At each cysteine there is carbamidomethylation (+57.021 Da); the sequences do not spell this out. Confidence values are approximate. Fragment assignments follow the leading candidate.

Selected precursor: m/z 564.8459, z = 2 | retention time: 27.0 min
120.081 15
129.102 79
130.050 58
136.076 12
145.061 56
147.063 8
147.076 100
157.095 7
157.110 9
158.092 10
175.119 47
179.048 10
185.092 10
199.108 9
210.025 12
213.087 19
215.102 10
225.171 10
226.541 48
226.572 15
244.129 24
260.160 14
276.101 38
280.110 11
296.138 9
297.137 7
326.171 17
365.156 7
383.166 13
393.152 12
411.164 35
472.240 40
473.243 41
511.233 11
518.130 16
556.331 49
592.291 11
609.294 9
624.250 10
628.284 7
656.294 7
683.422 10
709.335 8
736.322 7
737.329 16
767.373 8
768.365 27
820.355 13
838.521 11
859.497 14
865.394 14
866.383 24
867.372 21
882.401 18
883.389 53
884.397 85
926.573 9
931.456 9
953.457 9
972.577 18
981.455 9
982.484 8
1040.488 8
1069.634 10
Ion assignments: y1 (175.119) | y8 (859.497) | y9 (972.577) | b6 (683.422) | y1-18 (157.110) | y1-17 (158.092) | precursor-17^2 (556.331)
Peptide: RIIATQLSAR, probability 75%

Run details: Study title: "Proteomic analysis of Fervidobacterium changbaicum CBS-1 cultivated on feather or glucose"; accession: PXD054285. Sample origin: Fervidobacterium changbaicum. Conditions of this sample: strain: CBS-1; genome: CP026721. Enzymatic digestion was performed using trypsin. MS used: Orbitrap Exploris 480.